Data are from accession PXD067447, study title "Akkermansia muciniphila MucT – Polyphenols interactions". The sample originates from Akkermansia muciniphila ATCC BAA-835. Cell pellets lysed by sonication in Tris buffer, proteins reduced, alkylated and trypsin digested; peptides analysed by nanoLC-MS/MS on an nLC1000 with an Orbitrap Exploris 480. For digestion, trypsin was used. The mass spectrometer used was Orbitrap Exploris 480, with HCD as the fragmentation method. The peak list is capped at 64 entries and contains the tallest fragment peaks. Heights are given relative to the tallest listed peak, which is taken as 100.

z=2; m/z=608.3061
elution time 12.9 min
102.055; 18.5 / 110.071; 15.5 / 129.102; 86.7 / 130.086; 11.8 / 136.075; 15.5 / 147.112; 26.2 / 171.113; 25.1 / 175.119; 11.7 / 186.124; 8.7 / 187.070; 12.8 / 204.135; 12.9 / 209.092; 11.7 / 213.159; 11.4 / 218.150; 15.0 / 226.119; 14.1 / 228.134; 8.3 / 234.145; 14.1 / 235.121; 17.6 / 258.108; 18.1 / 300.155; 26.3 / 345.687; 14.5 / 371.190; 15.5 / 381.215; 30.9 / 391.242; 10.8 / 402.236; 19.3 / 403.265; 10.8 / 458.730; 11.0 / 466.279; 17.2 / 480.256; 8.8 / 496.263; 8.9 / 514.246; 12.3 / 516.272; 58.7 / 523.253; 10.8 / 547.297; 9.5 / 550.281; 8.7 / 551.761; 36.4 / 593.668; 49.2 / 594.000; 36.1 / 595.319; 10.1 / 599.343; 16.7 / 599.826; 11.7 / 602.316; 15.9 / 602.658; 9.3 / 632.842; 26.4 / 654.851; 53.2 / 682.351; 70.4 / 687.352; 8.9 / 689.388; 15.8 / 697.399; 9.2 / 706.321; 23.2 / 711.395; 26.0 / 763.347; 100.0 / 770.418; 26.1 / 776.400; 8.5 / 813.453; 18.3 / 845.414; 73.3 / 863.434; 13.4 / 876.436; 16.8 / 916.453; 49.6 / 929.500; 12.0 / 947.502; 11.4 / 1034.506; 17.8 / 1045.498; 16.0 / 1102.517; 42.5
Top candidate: LGEAYSEYRK
Probability: 99%
Modifications: none
Formula: C54H82N14O18
Theoretical neutral mass: 1214.5932 Da
Precursor mass error: +3.7 ppm
Matched intensity: 41%
Protein's organism: Akkermansia muciniphila
Residues the ladder does not order: Y8-R9
Explained peaks:
mz,ion
102.055,immonium E
129.102,y1-H2O+
130.086,y1-NH3+
136.075,immonium Y
147.112,y1+
171.113,b2+
258.108,int GEA
300.155,b3+
371.190,b4+
458.730,y7++
466.279,y3+
514.246,y8-H2O++
523.253,y8++
551.761,y9++
595.319,y4+
682.351,y5+
845.414,y6+
916.453,y7+
1045.498,y8+
1102.517,y9+